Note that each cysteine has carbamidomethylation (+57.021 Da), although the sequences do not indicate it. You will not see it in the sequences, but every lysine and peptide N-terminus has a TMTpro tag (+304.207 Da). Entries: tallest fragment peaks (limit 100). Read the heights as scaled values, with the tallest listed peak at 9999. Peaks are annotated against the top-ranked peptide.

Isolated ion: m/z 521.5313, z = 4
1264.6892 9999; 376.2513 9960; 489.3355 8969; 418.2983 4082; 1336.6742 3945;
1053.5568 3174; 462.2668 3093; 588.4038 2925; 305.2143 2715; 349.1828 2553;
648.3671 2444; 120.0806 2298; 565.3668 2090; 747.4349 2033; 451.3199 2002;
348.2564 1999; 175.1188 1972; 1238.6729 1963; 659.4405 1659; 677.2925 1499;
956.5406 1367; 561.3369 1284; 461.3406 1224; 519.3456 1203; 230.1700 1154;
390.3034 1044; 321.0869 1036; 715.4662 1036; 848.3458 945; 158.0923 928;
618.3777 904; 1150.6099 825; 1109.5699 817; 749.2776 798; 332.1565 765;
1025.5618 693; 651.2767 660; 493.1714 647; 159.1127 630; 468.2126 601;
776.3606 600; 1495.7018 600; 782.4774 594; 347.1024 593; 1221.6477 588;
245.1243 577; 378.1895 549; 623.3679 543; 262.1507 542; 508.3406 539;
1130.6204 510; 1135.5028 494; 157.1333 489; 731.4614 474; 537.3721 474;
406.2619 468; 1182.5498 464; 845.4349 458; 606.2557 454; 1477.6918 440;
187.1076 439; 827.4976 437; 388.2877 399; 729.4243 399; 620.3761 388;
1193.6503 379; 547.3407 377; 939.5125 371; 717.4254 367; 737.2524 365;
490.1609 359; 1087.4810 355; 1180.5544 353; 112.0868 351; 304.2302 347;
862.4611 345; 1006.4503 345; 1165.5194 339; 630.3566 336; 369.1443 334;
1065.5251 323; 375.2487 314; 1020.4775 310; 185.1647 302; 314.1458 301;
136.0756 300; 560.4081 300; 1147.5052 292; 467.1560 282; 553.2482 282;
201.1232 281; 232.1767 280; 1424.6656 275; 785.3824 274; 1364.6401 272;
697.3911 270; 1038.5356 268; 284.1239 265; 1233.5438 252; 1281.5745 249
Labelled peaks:
- 376.2513: b1
- 489.3355: b2
- 1336.6742: b10
- 1053.5568: b7
- 462.2668: y4
- 588.4038: b3
- 305.2143: cleaved tag
- 349.1828: y3
- 648.3671: y6
- 747.4349: y7
- 348.2564: a1
- 175.1188: y1
- 659.4405: b4
- 561.3369: y5
- 461.3406: a2
- 158.0923: y1-NH3
- 1150.6099: b8
- 332.1565: y3-NH3
- 1025.5618: a7
- 159.1127: internal VS-CO
- 1495.7018: y14
- 1221.6477: b9
- 245.1243: y2-NH3
- 262.1507: y2
- 845.4349: y8-NH3
- 1477.6918: y14-H2O
- 187.1076: internal VS
- 729.4243: y7-H2O
- 1193.6503: a9
- 939.5125: b6
- 112.0868: immonium R-NH3
- 862.4611: y8
- 630.3566: y6-H2O
- 560.4081: a3
- 201.1232: internal IS
- 1424.6656: y13
- 284.1239: internal PAD
Candidate sequences: {"AIVAIENPADVSVISSR with a calcium ion in place of two protons (+37.947 Da) (unlocalised)": "90%"}
Observed mass: 2082.096 Da

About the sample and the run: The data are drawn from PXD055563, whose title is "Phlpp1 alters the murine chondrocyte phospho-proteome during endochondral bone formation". The sample originates from Mus musculus. Sample conditions: material: chondrocytes; extract: total protein (unenriched); fraction: 04. enzyme=trypsin. The instrument was Orbitrap Fusion Lumos.